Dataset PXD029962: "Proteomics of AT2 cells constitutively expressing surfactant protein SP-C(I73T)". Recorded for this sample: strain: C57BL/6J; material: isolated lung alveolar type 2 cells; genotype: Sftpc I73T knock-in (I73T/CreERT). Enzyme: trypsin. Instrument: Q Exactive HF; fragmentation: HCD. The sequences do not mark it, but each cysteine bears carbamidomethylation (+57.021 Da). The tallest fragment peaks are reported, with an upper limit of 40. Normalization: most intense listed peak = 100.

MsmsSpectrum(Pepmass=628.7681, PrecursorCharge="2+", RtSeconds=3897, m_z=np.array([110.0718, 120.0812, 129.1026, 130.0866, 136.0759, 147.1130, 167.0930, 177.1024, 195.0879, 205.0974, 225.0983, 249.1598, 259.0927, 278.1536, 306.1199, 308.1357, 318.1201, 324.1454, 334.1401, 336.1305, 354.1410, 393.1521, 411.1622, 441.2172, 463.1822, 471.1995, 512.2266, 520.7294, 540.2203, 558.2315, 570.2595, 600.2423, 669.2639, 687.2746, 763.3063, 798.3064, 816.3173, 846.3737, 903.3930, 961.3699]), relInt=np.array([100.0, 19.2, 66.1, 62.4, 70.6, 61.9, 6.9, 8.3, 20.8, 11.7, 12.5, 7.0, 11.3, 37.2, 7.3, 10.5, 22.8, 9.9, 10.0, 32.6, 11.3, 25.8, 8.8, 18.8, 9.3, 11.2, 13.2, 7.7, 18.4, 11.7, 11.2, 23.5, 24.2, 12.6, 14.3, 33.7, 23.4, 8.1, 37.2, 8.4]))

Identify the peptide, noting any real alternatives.
ESHGFEEYMK
Reliability: very high, 99%
Other contenders: none close

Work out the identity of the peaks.
110.0718 (H immonium), 120.0812 (F immonium), 129.1026 (y1-H2O), 130.0866 (y1-NH3), 136.0759 (Y immonium), 147.1130 (y1), 167.0930 (int. HG-CO), 177.1024 (int. GF-CO), 195.0879 (int. HG), 205.0974 (int. GF), 225.0983 (int. SH), 259.0927 (int. EE), 278.1536 (y2), 334.1401 (int. GFE), 336.1305 (b3-H2O), 354.1410 (b3), 393.1521 (b4-H2O), 411.1622 (b4), 441.2172 (y3), 463.1822 (int. GFEE), 471.1995 (int. HGFE), 520.7294 (y8(2+)), 540.2203 (b5-H2O), 558.2315 (b5), 570.2595 (y4), 669.2639 (b6-H2O), 687.2746 (b6), 798.3064 (b7-H2O), 816.3173 (b7), 846.3737 (y6), 903.3930 (y7), 961.3699 (b8-H2O)

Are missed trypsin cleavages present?
Zero.

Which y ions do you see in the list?
y1, y2, y3, y4, y6, y7 and y8.